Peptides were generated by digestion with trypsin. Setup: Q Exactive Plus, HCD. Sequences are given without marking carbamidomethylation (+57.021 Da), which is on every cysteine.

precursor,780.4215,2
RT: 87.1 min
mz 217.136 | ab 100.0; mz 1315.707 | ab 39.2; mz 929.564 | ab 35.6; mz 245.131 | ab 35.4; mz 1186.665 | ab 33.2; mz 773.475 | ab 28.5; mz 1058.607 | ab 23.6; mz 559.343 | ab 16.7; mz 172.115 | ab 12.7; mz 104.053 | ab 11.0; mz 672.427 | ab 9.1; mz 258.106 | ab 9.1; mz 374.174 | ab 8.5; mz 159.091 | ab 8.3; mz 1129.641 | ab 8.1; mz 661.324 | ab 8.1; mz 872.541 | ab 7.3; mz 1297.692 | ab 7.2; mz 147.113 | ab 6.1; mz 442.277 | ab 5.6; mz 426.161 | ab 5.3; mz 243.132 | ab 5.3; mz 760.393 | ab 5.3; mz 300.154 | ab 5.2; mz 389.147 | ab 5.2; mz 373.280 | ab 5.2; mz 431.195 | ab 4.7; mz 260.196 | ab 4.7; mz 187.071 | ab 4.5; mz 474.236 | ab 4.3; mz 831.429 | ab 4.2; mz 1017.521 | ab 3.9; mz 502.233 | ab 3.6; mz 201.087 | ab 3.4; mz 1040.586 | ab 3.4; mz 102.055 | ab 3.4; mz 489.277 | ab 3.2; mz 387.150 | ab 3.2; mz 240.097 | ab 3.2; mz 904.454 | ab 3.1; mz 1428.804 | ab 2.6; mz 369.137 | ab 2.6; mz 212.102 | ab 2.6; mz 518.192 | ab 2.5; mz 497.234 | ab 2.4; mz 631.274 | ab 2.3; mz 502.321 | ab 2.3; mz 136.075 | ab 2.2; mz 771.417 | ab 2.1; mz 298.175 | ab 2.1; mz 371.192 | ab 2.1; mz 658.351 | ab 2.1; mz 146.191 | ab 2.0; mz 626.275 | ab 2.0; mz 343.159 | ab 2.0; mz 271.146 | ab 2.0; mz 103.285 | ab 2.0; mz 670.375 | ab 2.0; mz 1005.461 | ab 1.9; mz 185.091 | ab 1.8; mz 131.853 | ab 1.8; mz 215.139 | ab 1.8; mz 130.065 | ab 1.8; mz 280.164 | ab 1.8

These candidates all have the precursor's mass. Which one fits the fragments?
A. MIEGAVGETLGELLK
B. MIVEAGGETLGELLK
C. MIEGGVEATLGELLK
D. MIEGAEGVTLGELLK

Answer: D

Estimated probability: 0.99
Assigned peaks: 217.136 a2, 1315.707 y13, 929.564 y9, 245.131 b2, 1186.665 y12, 773.475 y7, 1058.607 y10, 559.343 y5, 104.053 imm(M), 672.427 y6, 258.106 int(EGA), 374.174 b3, 1129.641 y11, 872.541 y8, 1297.692 y13-H2O, 147.113 y1, 243.132 int(IE), 300.154 int(IEG), 373.280 y3, 431.195 b4, 260.196 y2, 187.071 int(EG), 474.236 a5, 502.233 b5, 201.087 int(AE), 1040.586 y10-H2O, 102.055 imm(E), 387.150 int(EGAE), 240.097 int(EGA-H2O), 631.274 b6, 502.321 y4, 771.417 precursor-H2O^2+, 371.192 int(IEGA), 658.351 y13^2+, 215.139 int(TL)
Probable second peptide in the scan: VNEYSQTSIPSIWAVGDVTNR [z=3] - 343.159 b3, 489.277 y4, 661.324 y6, 760.393 y7, 831.429 y8